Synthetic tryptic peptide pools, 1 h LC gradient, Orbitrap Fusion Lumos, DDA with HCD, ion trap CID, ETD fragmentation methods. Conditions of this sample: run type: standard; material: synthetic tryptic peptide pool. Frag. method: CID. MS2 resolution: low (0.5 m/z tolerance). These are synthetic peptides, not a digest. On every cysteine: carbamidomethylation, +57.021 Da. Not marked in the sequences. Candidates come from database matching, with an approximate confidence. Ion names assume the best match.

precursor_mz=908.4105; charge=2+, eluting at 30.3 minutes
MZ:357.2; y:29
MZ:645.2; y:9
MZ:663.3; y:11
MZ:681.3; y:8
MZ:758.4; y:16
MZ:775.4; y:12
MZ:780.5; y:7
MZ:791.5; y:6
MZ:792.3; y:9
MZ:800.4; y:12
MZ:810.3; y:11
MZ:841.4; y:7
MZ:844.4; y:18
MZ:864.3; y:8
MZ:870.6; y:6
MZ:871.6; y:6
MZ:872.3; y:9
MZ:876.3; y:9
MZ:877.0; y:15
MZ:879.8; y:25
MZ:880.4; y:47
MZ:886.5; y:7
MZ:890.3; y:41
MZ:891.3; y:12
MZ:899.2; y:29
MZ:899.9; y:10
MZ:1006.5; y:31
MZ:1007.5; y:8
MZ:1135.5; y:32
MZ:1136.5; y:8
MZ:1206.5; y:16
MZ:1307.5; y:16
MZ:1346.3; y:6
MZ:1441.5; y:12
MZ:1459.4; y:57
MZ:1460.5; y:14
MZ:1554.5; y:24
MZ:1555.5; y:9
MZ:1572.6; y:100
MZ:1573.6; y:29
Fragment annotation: 357.2 y3; 758.4 y6; 1006.5 y8; 1135.5 y9; 1206.5 y10; 1307.5 y11; 800.4 y13++; 681.3 b6; 810.3 b7; 1346.3 b11; 1459.4 b12; 1572.6 b13; 645.2 y11-H2O++; 791.5 y13-H2O++; 663.3 b6-H2O; 792.3 b7-H2O; 1441.5 b12-H2O; 1554.5 b13-H2O; 899.2 parent-H2O++; 1007.5 y8 isotope; 1136.5 y9 isotope; 1460.5 b12 isotope; 1573.6 b13 isotope
Leading candidate: SEYETAETM[+15.9949]CQILPK
Est. probability: 0.99
Close rivals: none
PTMs: oxidation on M9
Molecular formula: C76H122N18O29S2
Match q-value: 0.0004
Cleavage: one end was not made by the enzyme